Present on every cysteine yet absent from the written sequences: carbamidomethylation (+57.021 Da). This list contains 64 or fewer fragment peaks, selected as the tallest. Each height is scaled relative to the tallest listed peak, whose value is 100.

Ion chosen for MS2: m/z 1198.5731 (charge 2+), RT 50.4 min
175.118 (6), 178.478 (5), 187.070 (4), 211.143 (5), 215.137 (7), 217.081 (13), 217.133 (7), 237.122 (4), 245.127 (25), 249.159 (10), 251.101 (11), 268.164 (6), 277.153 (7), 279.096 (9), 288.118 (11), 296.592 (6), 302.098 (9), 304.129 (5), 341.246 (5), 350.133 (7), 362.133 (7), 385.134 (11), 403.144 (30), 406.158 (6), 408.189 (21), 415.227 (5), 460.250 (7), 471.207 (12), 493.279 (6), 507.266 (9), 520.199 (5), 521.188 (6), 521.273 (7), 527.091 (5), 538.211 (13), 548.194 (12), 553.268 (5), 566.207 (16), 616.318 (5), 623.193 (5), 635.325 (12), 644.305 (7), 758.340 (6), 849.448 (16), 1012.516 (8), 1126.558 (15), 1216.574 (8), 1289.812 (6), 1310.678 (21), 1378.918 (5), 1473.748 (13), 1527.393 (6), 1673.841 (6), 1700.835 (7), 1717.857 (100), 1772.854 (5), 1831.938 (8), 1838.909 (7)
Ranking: {"TDADYIPFYIANYTLGAGFAGR": "very strong"}
Elemental formula: C112H158N26O33
Calculated mass: 2395.1485 Da
Error: -7.0 ppm
Explained intensity: 72%
Protein match: Peptidase family M16 domain protein (Fjoh_2012, A5FIC9)
Residues: 762-783
Measured neutral mass: 2395.132 Da
Labelled peaks:
m/z 175.118: y1
m/z 187.070: int(DA)
m/z 211.143: int(IP)
m/z 215.137: int(TL)
m/z 217.081: b2
m/z 217.133: int(PF-CO)
m/z 245.127: int(PF)
m/z 249.159: int(YI-CO)
m/z 251.101: int(DY-CO)
m/z 277.153: int(YI)
m/z 279.096: int(DY)
m/z 288.118: b3
m/z 302.098: int(DAD)
m/z 350.133: int(ADY)
m/z 385.134: b4-H2O
m/z 403.144: b4
m/z 408.189: int(PFY)
m/z 507.266: y5
m/z 521.273: int(YIPF)
m/z 538.211: a5
m/z 548.194: b5-H2O
m/z 566.207: b5
m/z 635.325: y7
m/z 849.448: y9
m/z 1012.516: y10
m/z 1126.558: y11
m/z 1310.678: y13
m/z 1473.748: y14
m/z 1700.835: y16-NH3
m/z 1717.857: y16

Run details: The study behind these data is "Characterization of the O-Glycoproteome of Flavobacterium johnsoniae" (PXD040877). Biological source: Flavobacterium johnsoniae UW101. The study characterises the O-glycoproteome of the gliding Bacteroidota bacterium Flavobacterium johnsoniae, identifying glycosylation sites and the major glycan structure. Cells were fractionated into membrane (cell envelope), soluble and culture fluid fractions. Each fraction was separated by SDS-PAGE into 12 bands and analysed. Cleavage enzyme: trypsin. Data acquired on Orbitrap Fusion Lumos.